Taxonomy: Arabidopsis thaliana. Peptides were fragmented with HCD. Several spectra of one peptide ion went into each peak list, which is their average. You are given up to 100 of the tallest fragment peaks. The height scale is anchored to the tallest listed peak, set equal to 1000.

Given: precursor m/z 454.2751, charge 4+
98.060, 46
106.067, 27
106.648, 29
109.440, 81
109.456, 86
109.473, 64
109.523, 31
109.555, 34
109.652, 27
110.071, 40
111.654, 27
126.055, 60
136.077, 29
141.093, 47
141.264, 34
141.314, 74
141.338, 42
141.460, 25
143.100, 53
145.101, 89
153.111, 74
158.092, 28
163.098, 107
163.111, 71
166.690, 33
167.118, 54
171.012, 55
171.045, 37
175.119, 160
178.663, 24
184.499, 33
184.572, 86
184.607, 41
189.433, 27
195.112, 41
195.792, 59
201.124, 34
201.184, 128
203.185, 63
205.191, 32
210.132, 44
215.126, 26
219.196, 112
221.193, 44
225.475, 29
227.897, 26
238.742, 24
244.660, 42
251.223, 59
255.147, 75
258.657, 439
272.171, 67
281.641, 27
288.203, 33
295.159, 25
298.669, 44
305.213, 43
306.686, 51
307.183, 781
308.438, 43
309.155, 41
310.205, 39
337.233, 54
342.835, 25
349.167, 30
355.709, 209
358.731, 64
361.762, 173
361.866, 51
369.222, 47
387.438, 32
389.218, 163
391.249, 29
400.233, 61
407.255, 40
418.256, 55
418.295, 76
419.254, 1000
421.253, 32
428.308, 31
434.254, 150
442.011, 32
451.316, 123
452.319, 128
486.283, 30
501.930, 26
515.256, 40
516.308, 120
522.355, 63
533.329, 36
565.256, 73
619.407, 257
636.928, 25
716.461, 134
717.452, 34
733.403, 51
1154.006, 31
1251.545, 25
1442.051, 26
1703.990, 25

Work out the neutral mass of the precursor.
1813.071 Da, i.e. (m/z − 1.00728) × 4.

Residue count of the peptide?
Length: 12 residues.

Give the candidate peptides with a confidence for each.
(+304.21)-NPPPPPPPPPAK(+304.21) (prob. 0.99)

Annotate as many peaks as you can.
b1 at 419.254, y3 at 619.407, internal PPPP at 389.218, y4 at 716.461, y1 at 451.316, b2 at 516.308, y4^2 at 358.731, y2 at 522.355, intact tag at 305.213, y5^2 at 407.255, y3^2 at 310.205, y4+i at 717.452

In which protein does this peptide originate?
NAD(P)H-quinone oxidoreductase subunit S, chloroplastic (ndhS, Q9T0A4), residues 136 to 147.

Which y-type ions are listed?
y1, y2, y3, y4 and y5.

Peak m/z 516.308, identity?
m/z 516.308 represents b2, namely the first 2 residues (NP), charge 1+.